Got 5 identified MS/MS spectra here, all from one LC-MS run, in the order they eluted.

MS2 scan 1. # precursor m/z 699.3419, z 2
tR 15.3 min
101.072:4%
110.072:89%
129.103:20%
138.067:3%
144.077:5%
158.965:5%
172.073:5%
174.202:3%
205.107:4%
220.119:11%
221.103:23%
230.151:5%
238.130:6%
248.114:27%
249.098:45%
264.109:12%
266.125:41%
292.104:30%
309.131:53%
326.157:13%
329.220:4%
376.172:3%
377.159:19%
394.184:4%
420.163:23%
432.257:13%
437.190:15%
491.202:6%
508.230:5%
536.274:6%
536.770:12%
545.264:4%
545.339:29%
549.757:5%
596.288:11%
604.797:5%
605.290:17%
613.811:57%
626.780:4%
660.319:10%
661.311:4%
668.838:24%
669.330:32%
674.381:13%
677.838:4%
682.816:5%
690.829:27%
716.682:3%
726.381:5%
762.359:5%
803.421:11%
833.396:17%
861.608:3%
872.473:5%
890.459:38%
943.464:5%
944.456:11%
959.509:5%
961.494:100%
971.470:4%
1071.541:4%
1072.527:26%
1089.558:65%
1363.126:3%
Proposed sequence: (+43.01)-QHQASEEIREK, secure
Fragment ions:
101.072:4% imm Q
110.072:89% imm H
129.103:20% y1-18
138.067:3% unknown
144.077:5% a1
158.965:5% unknown
172.073:5% b1
174.202:3% unknown
205.107:4% unknown
220.119:11% unknown
221.103:23% unknown
230.151:5% unknown
238.130:6% int. HQ-28
248.114:27% unknown
249.098:45% unknown
264.109:12% unknown
266.125:41% int. HQ
292.104:30% b2-17
309.131:53% b2
326.157:13% unknown
329.220:4% unknown
376.172:3% unknown
377.159:19% unknown
394.184:4% unknown
420.163:23% b3-17
432.257:13% y3
437.190:15% b3
491.202:6% b4-17
508.230:5% b4
536.274:6% y9-18^2+
536.770:12% y9-17^2+
545.264:4% unknown
545.339:29% y4
549.757:5% unknown
596.288:11% unknown
604.797:5% y10-18^2+
605.290:17% y10-17^2+
613.811:57% y10^2+
626.780:4% unknown
660.319:10% unknown
661.311:4% unknown
668.838:24% unknown
669.330:32% unknown
674.381:13% y5
677.838:4% unknown
682.816:5% unknown
690.829:27% precursor-17^2+
716.682:3% unknown
726.381:5% unknown
762.359:5% unknown
803.421:11% y6
833.396:17% unknown
861.608:3% unknown
872.473:5% unknown
890.459:38% y7
943.464:5% unknown
944.456:11% y8-17
959.509:5% unknown
961.494:100% y8
971.470:4% unknown
1071.541:4% y9-18
1072.527:26% y9-17
1089.558:65% y9
1363.126:3% unknown

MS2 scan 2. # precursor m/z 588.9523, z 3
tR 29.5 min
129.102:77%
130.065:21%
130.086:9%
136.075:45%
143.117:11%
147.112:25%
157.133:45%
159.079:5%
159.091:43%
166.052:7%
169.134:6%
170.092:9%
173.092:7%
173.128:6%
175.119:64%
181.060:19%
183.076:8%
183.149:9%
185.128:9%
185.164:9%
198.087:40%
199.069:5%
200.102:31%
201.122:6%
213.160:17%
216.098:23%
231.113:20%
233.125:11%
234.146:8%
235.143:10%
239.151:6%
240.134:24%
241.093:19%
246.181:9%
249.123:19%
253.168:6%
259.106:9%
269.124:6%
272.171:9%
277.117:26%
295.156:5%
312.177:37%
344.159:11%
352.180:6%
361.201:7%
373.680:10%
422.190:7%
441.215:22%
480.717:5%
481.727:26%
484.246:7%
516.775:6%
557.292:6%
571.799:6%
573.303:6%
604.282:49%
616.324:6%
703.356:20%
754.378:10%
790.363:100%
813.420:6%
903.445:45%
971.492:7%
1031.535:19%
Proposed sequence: (+43.01)-SQFEAQKIWYEHR, secure
Fragment ions:
129.102:77% unknown
130.065:21% unknown
130.086:9% unknown
136.075:45% imm Y
143.117:11% unknown
147.112:25% unknown
157.133:45% unknown
159.079:5% unknown
159.091:43% imm W
166.052:7% unknown
169.134:6% unknown
170.092:9% unknown
173.092:7% unknown
173.128:6% unknown
175.119:64% y1
181.060:19% unknown
183.076:8% unknown
183.149:9% unknown
185.128:9% unknown
185.164:9% unknown
198.087:40% unknown
199.069:5% unknown
200.102:31% int. AQ
201.122:6% unknown
213.160:17% unknown
216.098:23% unknown
231.113:20% a2
233.125:11% unknown
234.146:8% unknown
235.143:10% unknown
239.151:6% unknown
240.134:24% unknown
241.093:19% b2-18
246.181:9% unknown
249.123:19% int. FE-28
253.168:6% unknown
259.106:9% b2
269.124:6% unknown
272.171:9% unknown
277.117:26% int. FE
295.156:5% y2-17
312.177:37% y2
344.159:11% unknown
352.180:6% unknown
361.201:7% unknown
373.680:10% unknown
422.190:7% unknown
441.215:22% y3
480.717:5% unknown
481.727:26% unknown
484.246:7% unknown
516.775:6% unknown
557.292:6% unknown
571.799:6% y8-17^2+
573.303:6% unknown
604.282:49% y4
616.324:6% unknown
703.356:20% unknown
754.378:10% unknown
790.363:100% y5
813.420:6% unknown
903.445:45% y6
971.492:7% unknown
1031.535:19% y7

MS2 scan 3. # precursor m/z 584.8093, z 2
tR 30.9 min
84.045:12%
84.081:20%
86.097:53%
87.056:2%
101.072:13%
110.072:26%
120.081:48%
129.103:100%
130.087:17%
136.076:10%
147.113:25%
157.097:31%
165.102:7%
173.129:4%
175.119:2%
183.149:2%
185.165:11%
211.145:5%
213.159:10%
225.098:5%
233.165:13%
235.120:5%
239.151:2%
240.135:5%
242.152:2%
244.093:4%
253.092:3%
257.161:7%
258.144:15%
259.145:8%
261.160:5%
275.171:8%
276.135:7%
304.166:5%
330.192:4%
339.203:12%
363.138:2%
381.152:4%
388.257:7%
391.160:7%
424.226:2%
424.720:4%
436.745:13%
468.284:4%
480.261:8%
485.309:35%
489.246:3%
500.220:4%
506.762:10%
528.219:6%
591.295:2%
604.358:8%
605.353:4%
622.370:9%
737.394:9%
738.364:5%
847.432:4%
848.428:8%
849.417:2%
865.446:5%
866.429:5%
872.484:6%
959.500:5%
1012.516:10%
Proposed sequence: (+43.01)-IFQDHPLQK, secure
Fragment ions:
84.045:12% imm Q-17
84.081:20% imm K-17
86.097:53% imm L/I
87.056:2% unknown
101.072:13% imm Q
110.072:26% imm H
120.081:48% imm F
129.103:100% a1
130.087:17% y1-17
136.076:10% unknown
147.113:25% y1
157.097:31% b1
165.102:7% unknown
173.129:4% unknown
175.119:2% unknown
183.149:2% int. PL-28
185.165:11% unknown
211.145:5% int. PL
213.159:10% unknown
225.098:5% int. DH-28
233.165:13% unknown
235.120:5% int. HP
239.151:2% unknown
240.135:5% unknown
242.152:2% int. LQ
244.093:4% int. QD
253.092:3% int. DH
257.161:7% y2-18
258.144:15% y2-17
259.145:8% unknown
261.160:5% unknown
275.171:8% y2
276.135:7% int. FQ
304.166:5% b2
330.192:4% unknown
339.203:12% int. PLQ
363.138:2% unknown
381.152:4% int. QDH
388.257:7% y3
391.160:7% int. FQD
424.226:2% y7-18^2+
424.720:4% y7-17^2+
436.745:13% unknown
468.284:4% y4-17
480.261:8% unknown
485.309:35% y4
489.246:3% unknown
500.220:4% unknown
506.762:10% y8^2+
528.219:6% int. FQDH
591.295:2% unknown
604.358:8% unknown
605.353:4% unknown
622.370:9% y5
737.394:9% y6
738.364:5% unknown
847.432:4% y7-18
848.428:8% y7-17
849.417:2% unknown
865.446:5% y7
866.429:5% unknown
872.484:6% unknown
959.500:5% unknown
1012.516:10% y8

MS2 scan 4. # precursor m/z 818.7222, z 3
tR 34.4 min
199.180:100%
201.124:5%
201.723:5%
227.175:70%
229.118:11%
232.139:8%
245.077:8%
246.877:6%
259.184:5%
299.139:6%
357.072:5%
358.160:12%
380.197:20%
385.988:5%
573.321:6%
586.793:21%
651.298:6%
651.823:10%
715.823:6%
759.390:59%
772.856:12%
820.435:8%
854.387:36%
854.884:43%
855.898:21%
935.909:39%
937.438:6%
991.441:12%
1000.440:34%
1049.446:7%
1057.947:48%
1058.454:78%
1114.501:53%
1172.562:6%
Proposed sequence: LLIDEYYNEEGLQN(+0.98)GEGQRGR, secure
Fragment ions:
199.180:100% a2
201.124:5% int. ID-28
201.723:5% unknown
227.175:70% b2
229.118:11% int. ID
232.139:8% y2
245.077:8% int. DE
246.877:6% unknown
259.184:5% unknown
299.139:6% unknown
357.072:5% unknown
358.160:12% int. IDE
380.197:20% y7^2+
385.988:5% unknown
573.321:6% y5
586.793:21% y11^2+
651.298:6% unknown
651.823:10% unknown
715.823:6% y13^2+
759.390:59% y7
772.856:12% y14^2+
820.435:8% unknown
854.387:36% y15^2+
854.884:43% y15^2+ isotope
855.898:21% unknown
935.909:39% y16^2+
937.438:6% unknown
991.441:12% y17-18^2+
1000.440:34% y17^2+
1049.446:7% y18-17^2+
1057.947:48% y18^2+
1058.454:78% y18^2+ isotope
1114.501:53% y19^2+
1172.562:6% y11

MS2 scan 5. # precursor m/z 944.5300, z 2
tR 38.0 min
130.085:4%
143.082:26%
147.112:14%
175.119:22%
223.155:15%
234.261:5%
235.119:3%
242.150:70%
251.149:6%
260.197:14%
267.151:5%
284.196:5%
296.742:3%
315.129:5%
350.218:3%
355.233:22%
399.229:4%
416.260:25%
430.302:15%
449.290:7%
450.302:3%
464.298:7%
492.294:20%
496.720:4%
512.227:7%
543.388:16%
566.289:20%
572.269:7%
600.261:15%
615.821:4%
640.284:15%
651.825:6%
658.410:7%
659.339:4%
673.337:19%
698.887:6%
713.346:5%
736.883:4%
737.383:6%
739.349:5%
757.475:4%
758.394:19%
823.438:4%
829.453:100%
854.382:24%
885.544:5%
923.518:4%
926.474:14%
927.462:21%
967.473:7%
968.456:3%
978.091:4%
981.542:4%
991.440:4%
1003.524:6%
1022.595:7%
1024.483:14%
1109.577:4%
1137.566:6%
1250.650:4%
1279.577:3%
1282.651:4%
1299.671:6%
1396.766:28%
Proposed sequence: (+43.01)-VVLHPNYHQVDIGLIK, secure
Fragment ions:
130.085:4% y1-17
143.082:26% b1
147.112:14% y1
175.119:22% unknown
223.155:15% int. LH-28
234.261:5% unknown
235.119:3% int. HP
242.150:70% b2
251.149:6% int. LH
260.197:14% y2
267.151:5% unknown
284.196:5% int. IGL
296.742:3% unknown
315.129:5% unknown
350.218:3% int. VLH
355.233:22% b3
399.229:4% unknown
416.260:25% unknown
430.302:15% y4
449.290:7% unknown
450.302:3% unknown
464.298:7% a4
492.294:20% b4
496.720:4% unknown
512.227:7% int. HPNY
543.388:16% y5
566.289:20% b9^2+
572.269:7% unknown
600.261:15% unknown
615.821:4% b10^2+
640.284:15% int. PNYHQ
651.825:6% unknown
658.410:7% y6
659.339:4% unknown
673.337:19% b11^2+
698.887:6% y12^2+
713.346:5% unknown
736.883:4% unknown
737.383:6% unknown
739.349:5% int. PNYHQV
757.475:4% y7
758.394:19% b13^2+
823.438:4% unknown
829.453:100% unknown
854.382:24% unknown
885.544:5% y8
923.518:4% unknown
926.474:14% unknown
927.462:21% unknown
967.473:7% unknown
968.456:3% unknown
978.091:4% unknown
981.542:4% unknown
991.440:4% unknown
1003.524:6% b8
1022.595:7% y9
1024.483:14% unknown
1109.577:4% unknown
1137.566:6% unknown
1250.650:4% unknown
1279.577:3% unknown
1282.651:4% unknown
1299.671:6% unknown
1396.766:28% y12

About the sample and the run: The sample under study is from Homo sapiens. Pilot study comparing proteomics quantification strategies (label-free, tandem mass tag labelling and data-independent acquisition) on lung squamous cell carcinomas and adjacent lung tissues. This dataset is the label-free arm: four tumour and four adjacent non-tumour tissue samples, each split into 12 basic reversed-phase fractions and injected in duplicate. Conditions of this sample: material: lung tissue; clinical group: adjacent non-tumor lung; method: label-free LC-MS/MS, Q Exactive, basic reversed-phase fractionation; fraction: bRPLC fraction 07. The proteins were cleaved with trypsin. Fragmentation technique: HCD.